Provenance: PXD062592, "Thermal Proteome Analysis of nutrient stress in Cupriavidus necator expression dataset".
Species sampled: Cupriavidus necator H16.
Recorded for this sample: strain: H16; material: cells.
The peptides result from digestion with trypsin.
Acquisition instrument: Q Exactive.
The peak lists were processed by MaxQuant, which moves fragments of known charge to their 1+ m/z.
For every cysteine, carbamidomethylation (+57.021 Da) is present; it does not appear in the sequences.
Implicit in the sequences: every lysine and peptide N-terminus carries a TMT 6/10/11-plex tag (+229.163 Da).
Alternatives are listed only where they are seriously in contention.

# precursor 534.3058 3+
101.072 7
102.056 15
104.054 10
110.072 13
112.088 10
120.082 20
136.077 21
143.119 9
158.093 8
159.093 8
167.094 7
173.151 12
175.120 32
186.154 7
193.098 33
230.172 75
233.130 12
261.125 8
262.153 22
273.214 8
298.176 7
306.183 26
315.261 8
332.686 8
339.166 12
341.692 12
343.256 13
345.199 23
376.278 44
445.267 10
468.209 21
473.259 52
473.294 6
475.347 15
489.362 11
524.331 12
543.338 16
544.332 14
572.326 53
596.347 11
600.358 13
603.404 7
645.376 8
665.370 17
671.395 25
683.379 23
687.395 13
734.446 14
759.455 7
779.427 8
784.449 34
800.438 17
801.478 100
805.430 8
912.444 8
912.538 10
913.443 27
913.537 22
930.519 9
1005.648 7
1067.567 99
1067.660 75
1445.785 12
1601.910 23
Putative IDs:
* DQVVEPYIRPR: 99%
Modified residues: only the fixed ones; Formula: C69[13C]4H118N19[15N]O20; Monoisotopic mass: 1599.8936 Da; Precursor mass error: +1.2 ppm; Explained intensity: 42%; Species: Cupriavidus necator; Cleavage: one end was not made by the enzyme; Order taken from the database: P6-R9
Peaks accounted for:
Q immonium 101.07
E immonium 102.06
R-NH3 immonium 112.09
Y immonium 136.08
y1-NH3 158.09
y1 175.12
cleaved tag 230.17
b1 345.20
a2 445.27
b2 473.26
y4-NH3 524.33
a3 544.33
b3 572.33
b9++ 665.37
b4 671.40
y5-NH3 687.40
y6-NH3 784.45
b5 800.44
y6 801.48
y7 930.52